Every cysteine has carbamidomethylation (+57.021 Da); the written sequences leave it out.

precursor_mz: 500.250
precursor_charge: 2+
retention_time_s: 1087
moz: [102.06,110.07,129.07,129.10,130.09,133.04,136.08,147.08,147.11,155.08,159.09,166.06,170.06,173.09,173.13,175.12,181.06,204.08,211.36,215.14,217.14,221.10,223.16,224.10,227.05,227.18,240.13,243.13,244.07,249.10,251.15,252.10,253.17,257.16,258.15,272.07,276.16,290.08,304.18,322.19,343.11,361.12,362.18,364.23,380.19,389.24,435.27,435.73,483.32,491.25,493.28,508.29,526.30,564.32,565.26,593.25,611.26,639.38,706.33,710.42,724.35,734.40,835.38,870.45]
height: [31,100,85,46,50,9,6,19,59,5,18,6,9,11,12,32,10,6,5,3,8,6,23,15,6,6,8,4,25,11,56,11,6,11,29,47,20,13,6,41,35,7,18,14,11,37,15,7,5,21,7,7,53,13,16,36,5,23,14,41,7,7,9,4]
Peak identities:
m/z 147.11: y(1)
m/z 276.16: y(2)
m/z 389.24: y(3)
m/z 526.30: y(4)
m/z 639.38: y(5)
m/z 710.42: y(6)
m/z 870.45: y(7)
m/z 435.73: y(7)^2
m/z 290.08: b(2)
m/z 361.12: b(3)
m/z 611.26: b(5)
m/z 724.35: b(6)
m/z 129.10: y(1)-H2O
m/z 130.09: y(1)-NH3
m/z 258.15: y(2)-H2O
m/z 508.29: y(4)-H2O
m/z 272.07: b(2)-H2O
m/z 343.11: b(3)-H2O
m/z 593.25: b(5)-H2O
m/z 706.33: b(6)-H2O
m/z 835.38: b(7)-H2O
m/z 102.06: a(1)
m/z 491.25: p-H2O^2
m/z 215.14: internal-LE-CO
m/z 223.16: internal-LH-CO
m/z 243.13: internal-LE
m/z 251.15: internal-LH
m/z 322.19: internal-ALH
m/z 362.18: internal-HLE-H2O
m/z 364.23: internal-LHL
m/z 380.19: internal-HLE
m/z 435.27: internal-ALHL
m/z 493.28: internal-LHLE
m/z 110.07: H immonium
m/z 133.04: C(cam) immonium
ID: ECALHLEK [99%]
Modifications: only the fixed ones; Share of listed intensity explained: 70%; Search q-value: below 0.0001; Source protein: Ferritin heavy chain (FTH1, P02794); Protein positions: 102-109; Precursor neutral mass: 998.485 Da; Peptide ends: one end was not made by the enzyme; Order not shown by the fragments: none

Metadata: Derived from Homo sapiens. Recorded for this sample: material: brain microvessels; extract: tryptic peptides (FASP). Enzyme used for proteolysis: trypsin. The instrument was Q Exactive HF, and the fragmentation method was HCD.